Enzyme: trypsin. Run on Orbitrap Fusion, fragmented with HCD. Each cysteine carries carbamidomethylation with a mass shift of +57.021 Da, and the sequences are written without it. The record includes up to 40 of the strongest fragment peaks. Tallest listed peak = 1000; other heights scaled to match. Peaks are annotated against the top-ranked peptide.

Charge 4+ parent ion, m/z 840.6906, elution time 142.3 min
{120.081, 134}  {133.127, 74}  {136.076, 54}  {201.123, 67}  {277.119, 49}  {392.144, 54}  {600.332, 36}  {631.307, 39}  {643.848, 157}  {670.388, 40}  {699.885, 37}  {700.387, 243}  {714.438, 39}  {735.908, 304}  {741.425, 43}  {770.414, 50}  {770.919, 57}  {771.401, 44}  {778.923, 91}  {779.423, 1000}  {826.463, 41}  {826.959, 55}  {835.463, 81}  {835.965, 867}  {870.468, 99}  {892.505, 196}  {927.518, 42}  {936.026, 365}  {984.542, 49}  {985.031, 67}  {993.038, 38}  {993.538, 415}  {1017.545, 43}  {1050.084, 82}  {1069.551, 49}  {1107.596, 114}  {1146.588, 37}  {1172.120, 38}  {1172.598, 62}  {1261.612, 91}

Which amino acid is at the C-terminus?
R, arginine.

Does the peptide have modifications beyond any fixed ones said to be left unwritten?
Yes. Modification(s): a SILAC label on K2, a heavy SILAC label on R29 and a heavy SILAC label on R30.

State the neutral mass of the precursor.
From (m/z − 1.00728) × 4 we get 3358.733 Da.

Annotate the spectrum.
imm F 120.08; imm Y 136.08; int. SL 201.12; int. EF 277.12; int. FED 392.14; y(10) 2+ 600.33; b(11) 2+ 631.31; y(11) 2+ 643.85; b(6) 670.39; y(12) 2+ 700.39; y(6) 714.44; y(13) 2+ 735.91; b(7) 741.43; y(14)-H2O 2+ 770.41; y(14)-NH3 2+ 770.92; y(14) 2+ 779.42; y(7)-NH3 826.46; y(15)-H2O 2+ 826.96; y(15) 2+ 835.97; b(8) 870.47; y(16) 2+ 892.51; y(17)-NH3 2+ 927.52; y(17) 2+ 936.03; y(18)-H2O 2+ 984.54; y(18)-NH3 2+ 985.03; y(18) 2+ 993.54; b(9) 1017.55; y(19) 2+ 1050.08; y(9)-NH3 1069.55; y(20) 2+ 1107.60; b(10) 1146.59; y(21) 2+ 1172.12; b(11) 1261.61

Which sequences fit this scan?
LK[Label:2H(4)]GFGYAEFEDLDSLLSALSLNEESLGNR[Label:13C(6)]R[Label:13C(6)]
Reliability: very high, 98%

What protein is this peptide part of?
Eukaryotic translation initiation factor 4B (EIF4B, P23588), residues 136 to 165.

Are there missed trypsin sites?
Zero missed sites.